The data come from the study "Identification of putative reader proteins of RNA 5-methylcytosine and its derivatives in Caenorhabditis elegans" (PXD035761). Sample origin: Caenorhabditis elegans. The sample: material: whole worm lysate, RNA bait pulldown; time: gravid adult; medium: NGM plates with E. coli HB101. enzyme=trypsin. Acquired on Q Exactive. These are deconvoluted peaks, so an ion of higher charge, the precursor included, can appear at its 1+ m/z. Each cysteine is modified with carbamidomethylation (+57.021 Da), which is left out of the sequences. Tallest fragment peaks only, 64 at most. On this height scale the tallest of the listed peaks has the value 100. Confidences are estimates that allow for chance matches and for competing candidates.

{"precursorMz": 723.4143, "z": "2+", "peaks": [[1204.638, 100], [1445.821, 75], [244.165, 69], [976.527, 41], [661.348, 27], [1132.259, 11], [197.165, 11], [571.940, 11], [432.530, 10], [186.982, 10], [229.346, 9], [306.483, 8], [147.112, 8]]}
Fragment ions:
- y1 +K, 147.112
- y2 +P, 244.165
- y6, 661.348
- y9 +TTI, 976.527
- y11 +EV, 1204.638
- prec, 1445.821
Leading candidate: KIEVTTISTQTPK, 90%
PTMs: none
Elemental formula: C63H112N16O22
Error: +0.2 ppm
Intensity explained: 82%
Protein: RNA helicase (let-355, O01598)
Neutral mass: 1444.814 Da
Stretches of unproven order: K1-I2, E3-V4, T5-I7, S8-T11